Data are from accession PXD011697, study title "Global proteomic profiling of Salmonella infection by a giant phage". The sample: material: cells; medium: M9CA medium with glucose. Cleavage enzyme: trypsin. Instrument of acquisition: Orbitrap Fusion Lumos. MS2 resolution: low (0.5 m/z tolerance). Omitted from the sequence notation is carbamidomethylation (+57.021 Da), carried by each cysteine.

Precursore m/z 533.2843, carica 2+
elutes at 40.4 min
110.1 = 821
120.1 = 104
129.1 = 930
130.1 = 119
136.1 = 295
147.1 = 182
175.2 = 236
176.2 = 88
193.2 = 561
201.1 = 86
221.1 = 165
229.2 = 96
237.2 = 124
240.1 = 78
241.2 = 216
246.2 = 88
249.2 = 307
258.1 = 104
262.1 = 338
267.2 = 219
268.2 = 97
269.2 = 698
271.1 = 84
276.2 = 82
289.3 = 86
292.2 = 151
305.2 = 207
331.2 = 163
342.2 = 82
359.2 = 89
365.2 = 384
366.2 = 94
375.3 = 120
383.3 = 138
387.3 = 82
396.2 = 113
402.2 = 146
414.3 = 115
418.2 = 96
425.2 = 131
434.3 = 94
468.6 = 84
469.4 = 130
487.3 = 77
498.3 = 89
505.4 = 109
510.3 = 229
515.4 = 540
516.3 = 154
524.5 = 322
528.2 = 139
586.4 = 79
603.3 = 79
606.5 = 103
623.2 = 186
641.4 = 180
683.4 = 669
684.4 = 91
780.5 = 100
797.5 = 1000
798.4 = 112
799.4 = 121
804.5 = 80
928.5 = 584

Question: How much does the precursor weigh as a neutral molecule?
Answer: The value is 1064.554 Da, the product of (m/z − 1.00728) and 2.

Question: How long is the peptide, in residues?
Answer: 9 residues.

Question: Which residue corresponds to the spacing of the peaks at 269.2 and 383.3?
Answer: With a residue mass of 114.0, asparagine (N) matches the gap of 114.1.

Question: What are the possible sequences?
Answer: HMNPALLNR
Certainty: 0.99

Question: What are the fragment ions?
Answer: y7 = 797.5; b2 = 269.2; y6 = 683.4; y8 = 928.5; y4 = 515.4; b3-H2O = 365.2; p-H2O++ = 524.5; y1 = 175.2; a2 = 241.2; y4 isotope = 516.3; y3 = 402.2; b3 = 383.3; y7 isotope = 798.4; y7-NH3 = 780.5; y6 isotope = 684.4; y4-NH3 = 498.3; y2 = 289.3; y2-H2O = 271.1; y6++ = 342.2; y5 = 586.4

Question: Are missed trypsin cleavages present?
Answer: Zero.

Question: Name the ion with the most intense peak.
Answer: The peak at m/z 797.5 comes from y7, that is, the last 7 residues (NPALLNR), charge 1+.

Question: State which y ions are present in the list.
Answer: y1, y2, y3, y4, y5, y6, y7 and y8.

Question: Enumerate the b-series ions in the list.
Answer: b2 and b3.